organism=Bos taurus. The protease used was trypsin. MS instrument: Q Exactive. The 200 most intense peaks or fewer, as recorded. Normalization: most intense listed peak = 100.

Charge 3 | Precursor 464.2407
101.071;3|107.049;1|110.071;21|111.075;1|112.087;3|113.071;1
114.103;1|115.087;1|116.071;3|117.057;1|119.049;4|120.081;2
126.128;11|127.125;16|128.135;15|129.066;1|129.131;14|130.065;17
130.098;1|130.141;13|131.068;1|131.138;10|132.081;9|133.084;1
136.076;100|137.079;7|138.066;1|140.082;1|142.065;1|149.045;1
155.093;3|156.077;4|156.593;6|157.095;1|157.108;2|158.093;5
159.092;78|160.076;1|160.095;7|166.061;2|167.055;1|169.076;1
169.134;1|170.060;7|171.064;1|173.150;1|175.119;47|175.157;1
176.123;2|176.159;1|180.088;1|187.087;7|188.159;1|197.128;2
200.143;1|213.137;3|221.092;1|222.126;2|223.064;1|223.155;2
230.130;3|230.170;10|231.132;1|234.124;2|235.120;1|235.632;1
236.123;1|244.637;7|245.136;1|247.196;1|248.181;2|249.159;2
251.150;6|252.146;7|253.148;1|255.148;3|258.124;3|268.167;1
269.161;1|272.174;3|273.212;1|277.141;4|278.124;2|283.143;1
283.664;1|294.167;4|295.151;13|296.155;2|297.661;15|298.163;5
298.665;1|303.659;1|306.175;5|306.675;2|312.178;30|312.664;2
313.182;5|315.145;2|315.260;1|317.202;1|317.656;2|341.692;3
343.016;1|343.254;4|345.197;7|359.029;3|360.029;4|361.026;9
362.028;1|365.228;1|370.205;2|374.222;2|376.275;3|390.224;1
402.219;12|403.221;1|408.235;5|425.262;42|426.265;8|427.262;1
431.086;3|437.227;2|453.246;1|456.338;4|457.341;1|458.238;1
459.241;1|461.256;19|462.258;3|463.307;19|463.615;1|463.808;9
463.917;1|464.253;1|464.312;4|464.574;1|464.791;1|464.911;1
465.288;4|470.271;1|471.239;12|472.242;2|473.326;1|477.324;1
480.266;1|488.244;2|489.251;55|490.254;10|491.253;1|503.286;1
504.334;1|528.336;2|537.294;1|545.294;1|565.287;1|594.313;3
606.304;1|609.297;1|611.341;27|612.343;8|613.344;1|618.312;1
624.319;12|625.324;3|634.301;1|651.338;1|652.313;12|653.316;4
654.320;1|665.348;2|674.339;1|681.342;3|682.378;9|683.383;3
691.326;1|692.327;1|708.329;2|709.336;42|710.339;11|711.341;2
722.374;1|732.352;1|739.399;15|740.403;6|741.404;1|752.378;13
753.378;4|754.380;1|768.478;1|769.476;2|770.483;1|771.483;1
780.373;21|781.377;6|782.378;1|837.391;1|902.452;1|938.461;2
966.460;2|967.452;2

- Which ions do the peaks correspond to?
  175.119 is y1 +R, 312.178 is y2 +H, 156.593 is y2++, 425.262 is y3 +L, 213.137 is y3++, 611.341 is y4 +W, 306.175 is y4++, 682.378 is y5 +A, 341.692 is y5++, 739.399 is y6 +G, 370.205 is y6++, 345.197 is b1 +[TMT6plex]-D, 402.219 is b2 +G, 489.251 is b3 +S, 652.313 is b4 +Y, 709.336 is b5 +G, 780.373 is b6 +A, 966.460 is b7 +W, 157.108 is y1-H2O, 158.093 is y1-NH3, 294.167 is y2-H2O, 295.151 is y2-NH3, 408.235 is y3-NH3, 594.313 is y4-NH3, 297.661 is y4-NH3++, 665.348 is y5-NH3, 722.374 is y6-NH3, 471.239 is b3-H2O, 634.301 is b4-H2O, 691.326 is b5-H2O, 317.202 is a1, 374.222 is a2, 461.256 is a3, 624.319 is a4, 681.342 is a5, 752.378 is a6, 938.461 is a7, 458.238 is p-H2O+++, 101.071 is int. GA-CO, 129.066 is int. GA, 221.092 is int. YG, 223.155 is int. LH-CO, 230.130 is int. AW-CO, 251.150 is int. LH, 258.124 is int. AW, 315.145 is int. GAW, 437.227 is int. WLH, 110.071 is imm. H, 112.087 is imm. R-NH3, 136.076 is imm. Y, 159.092 is imm. W, 230.170 is intact tag, 126.128 is tag reporter, 127.125 is tag reporter, 128.135 is tag reporter, 129.131 is tag reporter, 130.141 is tag reporter, 131.138 is tag reporter, 111.075 is imm. H isotope, 137.079 is imm. Y isotope, 157.095 is y2++ isotope, 160.095 is imm. W isotope, 176.123 is y1 isotope, 231.132 is int. AW-CO isotope, 296.155 is y2-NH3 isotope, 298.163 is y4-NH3++ isotope, 298.665 is y4-NH3++ 2nd isotope, 306.675 is y4++ isotope, 313.182 is y2 isotope, 403.221 is b2 isotope, 426.265 is y3 isotope, 462.258 is a3 isotope, 472.242 is b3-H2O isotope, 490.254 is b3 isotope, 491.253 is b3 2nd isotope, 612.343 is y4 isotope, 613.344 is y4 2nd isotope, 625.324 is a4 isotope, 653.316 is b4 isotope, 654.320 is b4 2nd isotope, 683.383 is y5 isotope, 692.327 is b5-H2O isotope, 710.339 is b5 isotope, 711.341 is b5 2nd isotope, 740.403 is y6 isotope, 741.404 is y6 2nd isotope, 753.378 is a6 isotope, 754.380 is a6 2nd isotope, 781.377 is b6 isotope, 782.378 is b6 2nd isotope

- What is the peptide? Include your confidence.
  [TMT6plex]-DGSYGAWLHR [0.99]

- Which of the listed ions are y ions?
  y1, y2, y3, y4, y5 and y6.

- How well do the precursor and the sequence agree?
  The calculated m/z equals 464.2404; accordingly, the error equals +0.7 ppm.

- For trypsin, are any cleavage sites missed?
  None.